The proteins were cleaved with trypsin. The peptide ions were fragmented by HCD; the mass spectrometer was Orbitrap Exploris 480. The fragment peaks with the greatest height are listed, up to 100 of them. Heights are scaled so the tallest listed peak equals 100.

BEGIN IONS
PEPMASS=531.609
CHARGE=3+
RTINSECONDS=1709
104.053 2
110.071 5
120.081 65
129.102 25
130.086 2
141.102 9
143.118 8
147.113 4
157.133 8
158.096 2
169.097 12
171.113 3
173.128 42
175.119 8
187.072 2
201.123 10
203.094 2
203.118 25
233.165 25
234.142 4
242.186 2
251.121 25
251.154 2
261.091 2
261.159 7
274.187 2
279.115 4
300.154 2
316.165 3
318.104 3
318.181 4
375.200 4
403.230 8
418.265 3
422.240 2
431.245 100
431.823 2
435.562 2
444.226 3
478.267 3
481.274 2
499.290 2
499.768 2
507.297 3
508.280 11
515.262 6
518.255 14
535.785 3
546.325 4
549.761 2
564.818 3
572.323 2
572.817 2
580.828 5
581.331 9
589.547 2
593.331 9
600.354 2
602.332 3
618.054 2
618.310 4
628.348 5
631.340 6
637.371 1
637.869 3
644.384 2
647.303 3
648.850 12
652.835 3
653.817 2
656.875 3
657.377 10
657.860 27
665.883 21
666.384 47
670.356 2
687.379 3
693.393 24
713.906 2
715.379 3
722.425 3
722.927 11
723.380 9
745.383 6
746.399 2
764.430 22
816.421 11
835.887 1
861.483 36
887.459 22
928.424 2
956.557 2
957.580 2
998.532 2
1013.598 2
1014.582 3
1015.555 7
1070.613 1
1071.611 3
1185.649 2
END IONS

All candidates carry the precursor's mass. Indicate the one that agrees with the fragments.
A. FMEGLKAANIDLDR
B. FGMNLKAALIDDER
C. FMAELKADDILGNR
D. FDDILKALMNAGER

A, sequence FMEGLKAANIDLDR.

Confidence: confident, 99%
Interpreted peaks: imm. F at 120.081 | y12(2+) at 657.860 | a2 at 251.121 | y8 at 887.459 | y4 at 518.255 | y12-H2O(2+) at 648.850 | y7 at 816.421 | y9(2+) at 508.280 | y13(2+) at 723.380 | y11(2+) at 593.331 | y3 at 403.230 | y1 at 175.119 | y9 at 1015.555 | y5 at 631.340 | y6 at 745.383 | b2 at 279.115 | y10(2+) at 564.818 | y8(2+) at 444.226 | y1-NH3 at 158.096 | imm. M at 104.053 | y11 at 1185.649 | y9-NH3(2+) at 499.768 | EGL internal at 300.154 | y9-NH3 at 998.532
Further peaks fit a co-eluting peptide: SIPAFQALSK, 2+, precursor 531.30. Ions: y1 at 147.113 | b2 at 201.123 | y2 at 234.142 | y4 at 418.265 | y5 at 546.325 | y6 at 693.393 | b7 at 715.379 | y7 at 764.430 | y8 at 861.483